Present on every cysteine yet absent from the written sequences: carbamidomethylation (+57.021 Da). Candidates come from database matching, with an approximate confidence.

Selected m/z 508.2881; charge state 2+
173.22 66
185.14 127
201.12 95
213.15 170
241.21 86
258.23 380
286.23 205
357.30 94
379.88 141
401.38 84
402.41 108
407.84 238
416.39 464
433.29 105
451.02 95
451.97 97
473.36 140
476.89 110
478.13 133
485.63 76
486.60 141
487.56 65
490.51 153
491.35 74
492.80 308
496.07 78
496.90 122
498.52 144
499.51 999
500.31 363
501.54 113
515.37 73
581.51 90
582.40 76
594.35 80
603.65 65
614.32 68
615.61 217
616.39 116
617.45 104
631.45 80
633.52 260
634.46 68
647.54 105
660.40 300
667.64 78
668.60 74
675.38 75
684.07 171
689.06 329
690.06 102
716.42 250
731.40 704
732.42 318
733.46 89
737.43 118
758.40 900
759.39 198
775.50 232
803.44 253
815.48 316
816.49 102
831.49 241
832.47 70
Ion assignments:
mz,ion
402.41,y3
515.37,y4
258.23,y4++
675.38,y5
732.42,y6
831.49,y7
416.39,y7++
451.97,y8++
185.14,b2
614.32,b6
286.23,y2-NH3
499.51,prec-H2O++
733.46,y6 13C
832.47,y7 13C
Likeliest peptide: IAVGCLVQR
Posterior probability: 98%
Other candidates: none in contention
Mods: only the fixed ones; Formula: C43H78N14O12S; Calculated mass: 1014.5644 Da; Share of listed intensity explained: 28%; Bond coverage: 6 of 8; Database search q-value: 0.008; Neutral mass: 1014.562 Da; Residues the ladder does not order: V7-R9

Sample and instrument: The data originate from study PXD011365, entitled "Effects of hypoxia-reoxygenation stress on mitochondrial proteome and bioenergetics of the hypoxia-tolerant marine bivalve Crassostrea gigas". Organism(s): Magallana gigas. Conditions of this sample: material: gill mitochondria; extract: phosphoprotein-enriched mitochondrial proteins. Digestion enzyme: trypsin. Fragment masses are of low resolution, good to about 0.5 m/z.